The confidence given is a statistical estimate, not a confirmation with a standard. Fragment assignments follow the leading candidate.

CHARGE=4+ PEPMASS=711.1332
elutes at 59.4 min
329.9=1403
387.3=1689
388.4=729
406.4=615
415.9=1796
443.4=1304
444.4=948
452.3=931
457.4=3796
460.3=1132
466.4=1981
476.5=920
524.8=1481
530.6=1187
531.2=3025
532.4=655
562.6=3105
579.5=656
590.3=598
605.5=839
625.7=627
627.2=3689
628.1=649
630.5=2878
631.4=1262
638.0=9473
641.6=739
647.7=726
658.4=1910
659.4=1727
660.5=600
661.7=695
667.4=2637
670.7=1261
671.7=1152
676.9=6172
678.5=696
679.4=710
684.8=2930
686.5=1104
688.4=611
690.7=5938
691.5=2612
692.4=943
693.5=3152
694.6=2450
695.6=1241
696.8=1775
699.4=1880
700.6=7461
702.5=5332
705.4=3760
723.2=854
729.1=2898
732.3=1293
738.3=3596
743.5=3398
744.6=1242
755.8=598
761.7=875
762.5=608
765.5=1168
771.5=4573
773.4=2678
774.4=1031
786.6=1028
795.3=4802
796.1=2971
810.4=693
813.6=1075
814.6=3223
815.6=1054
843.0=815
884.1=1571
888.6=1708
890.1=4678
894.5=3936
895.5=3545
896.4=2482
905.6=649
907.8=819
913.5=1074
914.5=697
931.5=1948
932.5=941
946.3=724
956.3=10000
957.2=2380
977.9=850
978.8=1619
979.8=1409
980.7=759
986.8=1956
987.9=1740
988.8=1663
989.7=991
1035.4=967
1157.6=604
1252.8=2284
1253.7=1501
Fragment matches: 460.3 y4 | 531.2 y5 | 743.5 y7 | 814.6 y8 | 476.5 y9(2+) | 1252.8 y12 | 627.2 y12(2+) | 843.0 y13(2+) | 562.6 y13(3+) | 907.8 y14(2+) | 956.3 y15(2+) | 638.0 y15(3+) | 1035.4 y17(2+) | 690.7 y17(3+) | 406.4 b1 | 658.4 b3 | 329.9 b3(2+) | 773.4 b4 | 387.3 b4(2+) | 415.9 b5(2+) | 931.5 b6 | 466.4 b6(2+) | 1157.6 b8 | 579.5 b8(2+) | 946.3 b12(2+) | 676.9 b13(3+) | 700.6 b14(3+) | 738.3 b15(3+) | 771.5 b16(3+) | 890.1 b20(3+) | 913.5 b6-18 | 630.5 y6 or a3 | 532.4 y5 iso1 | 744.6 y7 iso1 | 774.4 b4 iso1 | 815.6 y8 iso1 | 914.5 b6-18 iso1 | 932.5 b6 iso1 | 1253.7 y12 iso1
Peptide matches: {"(+304.21)-THDDGTPEK(+304.21)PFGHALVAGIDR": "99%"}
Modified residues: a TMTpro tag on the N-terminus and a TMTpro tag on K9 | Precursor mass error: -1.0 ppm | Explained intensity: 51% | Backbone bonds with an ion: 15 of 20 | Protein match: 60S ribosomal protein L27 (RpL27, Q9VBN5) | Taxon: Drosophila melanogaster | Measured neutral mass: 2840.504 Da | Order taken from the database: H2-D3, P10-G12, G18-D20

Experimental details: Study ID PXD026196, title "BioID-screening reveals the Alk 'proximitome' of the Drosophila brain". The sample was sourced from Drosophila melanogaster. Sample conditions: material: larval brain; extract: streptavidin pull-down of biotinylated proteins. Enzyme: trypsin. Acquisition: CID on Orbitrap Fusion Lumos. Fragment m/z values are accurate only to about 0.5.